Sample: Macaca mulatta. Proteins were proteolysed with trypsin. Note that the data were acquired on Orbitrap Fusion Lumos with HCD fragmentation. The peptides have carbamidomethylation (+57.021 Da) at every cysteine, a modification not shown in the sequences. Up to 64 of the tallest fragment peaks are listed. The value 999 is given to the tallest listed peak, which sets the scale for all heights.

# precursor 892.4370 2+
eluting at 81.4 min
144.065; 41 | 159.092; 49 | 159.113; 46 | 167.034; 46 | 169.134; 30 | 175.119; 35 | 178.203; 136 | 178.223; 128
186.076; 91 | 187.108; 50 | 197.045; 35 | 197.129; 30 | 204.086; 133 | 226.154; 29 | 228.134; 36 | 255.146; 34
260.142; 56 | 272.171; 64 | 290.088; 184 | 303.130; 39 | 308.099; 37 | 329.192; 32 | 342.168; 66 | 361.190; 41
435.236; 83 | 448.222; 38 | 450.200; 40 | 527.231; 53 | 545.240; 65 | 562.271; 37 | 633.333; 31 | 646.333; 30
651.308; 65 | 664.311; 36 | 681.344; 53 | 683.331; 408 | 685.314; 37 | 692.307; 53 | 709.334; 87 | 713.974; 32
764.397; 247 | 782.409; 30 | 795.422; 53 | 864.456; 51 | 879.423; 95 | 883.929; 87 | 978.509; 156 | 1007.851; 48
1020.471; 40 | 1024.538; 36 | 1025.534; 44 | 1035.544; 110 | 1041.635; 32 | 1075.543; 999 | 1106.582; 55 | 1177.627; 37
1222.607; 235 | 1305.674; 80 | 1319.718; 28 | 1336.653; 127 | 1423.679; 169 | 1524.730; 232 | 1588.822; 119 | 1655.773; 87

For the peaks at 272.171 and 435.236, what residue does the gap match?
The difference is 163.065, which corresponds to tyrosine (Y), residue mass 163.063.

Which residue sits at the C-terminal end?
Residue: arginine (R).

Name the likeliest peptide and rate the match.
KMTSNFPVDLSEYPR
Reliability: 99%

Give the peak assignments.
{"PV-28 internal": 169.134, "y(1)": 175.119, "PV internal": 197.129, "y(2)-17": 255.146, "b(2)": 260.142, "y(2)": 272.171, "TSN internal": 303.130, "b(3)": 361.190, "y(3)": 435.236, "b(4)": 448.222, "TSNF internal": 450.200, "b(5)-17": 545.240, "b(5)": 562.271, "y(5)": 651.308, "b(6)-17": 692.307, "b(6)": 709.334, "y(6)": 764.397, "y(7)": 879.423, "prec-17^2+": 883.929, "b(9)": 1020.471, "y(9)": 1075.543, "y(10)": 1222.607, "y(11)": 1336.653, "y(12)": 1423.679, "y(13)": 1524.730, "y(14)": 1655.773}

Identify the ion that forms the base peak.
Identity of m/z 1075.543: y(9) - the last 9 residues (PVDLSEYPR), charge 1+.

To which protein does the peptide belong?
Apolipoprotein B-100 (APOB, F7CEU1), residues 1184 to 1198; the same sequence is also encoded elsewhere (other genes: 1).

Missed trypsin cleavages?
1 altogether: after K1.